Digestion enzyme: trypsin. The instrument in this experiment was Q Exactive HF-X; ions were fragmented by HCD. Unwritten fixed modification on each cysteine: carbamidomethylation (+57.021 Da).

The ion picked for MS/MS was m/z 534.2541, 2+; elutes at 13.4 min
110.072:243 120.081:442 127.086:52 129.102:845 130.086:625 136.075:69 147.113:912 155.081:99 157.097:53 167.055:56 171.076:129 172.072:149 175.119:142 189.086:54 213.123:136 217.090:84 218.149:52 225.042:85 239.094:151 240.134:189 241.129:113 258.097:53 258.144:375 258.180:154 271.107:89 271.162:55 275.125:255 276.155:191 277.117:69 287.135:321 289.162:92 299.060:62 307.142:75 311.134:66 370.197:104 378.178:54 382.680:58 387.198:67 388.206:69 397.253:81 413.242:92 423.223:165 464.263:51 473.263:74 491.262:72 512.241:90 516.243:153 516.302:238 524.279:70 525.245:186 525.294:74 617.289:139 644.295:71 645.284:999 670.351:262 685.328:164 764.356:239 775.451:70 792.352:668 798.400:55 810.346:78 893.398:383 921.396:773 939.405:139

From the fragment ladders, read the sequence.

Precursor (2+) at m/z 534.2541: neutral mass 1066.494 Da.

y ladder as read from the C-terminus, with water plus a proton (19.018) as the base:
y1 147.113: +128.095 = K
y2 276.155: +129.042 = E
y3 423.223: +147.068 = F
y(n) 810.346: +387.123 = an open gap
Going from the last y ion to the whole peptide (MH+): 257.15 = a gap that fits E + K, or R + T (order open)

b fragments, read from the N-terminus, starting with one proton (1.007):
b(n) 387.198: +386.191 = an open gap
b(n) 516.243: +129.045 = E
b(n) 645.284: +129.041 = E
b(n) 792.352: +147.068 = F
b(n) 921.396: +129.044 = E
The gap from the last b ion to the whole peptide (MH+, less water) is 128.09, which corresponds to K

The complement of y 810.346 lies 129.04 from b 387.198: E

The steps fix {257.15}EEEFEK, where a mass stands for residues that they leave open.

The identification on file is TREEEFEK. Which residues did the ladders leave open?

Gap 257.15 -> TR (257.149)
Calculated mass 1066.493 Da; observed 1066.494 Da.

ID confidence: 99%
Peak assignments: 120.081 immonium F; 129.102 y1-H2O; 130.086 y1-NH3; 147.113 y1; 241.129 b2-NH3; 258.144 y2-H2O; 276.155 y2; 277.117 int EF; 387.198 b3; 423.223 y3; 516.243 b4; 525.245 precursor-H2O^2+; 617.289 a5; 645.284 b5; 764.356 a6; 792.352 b6; 810.346 y6; 893.398 a7; 921.396 b7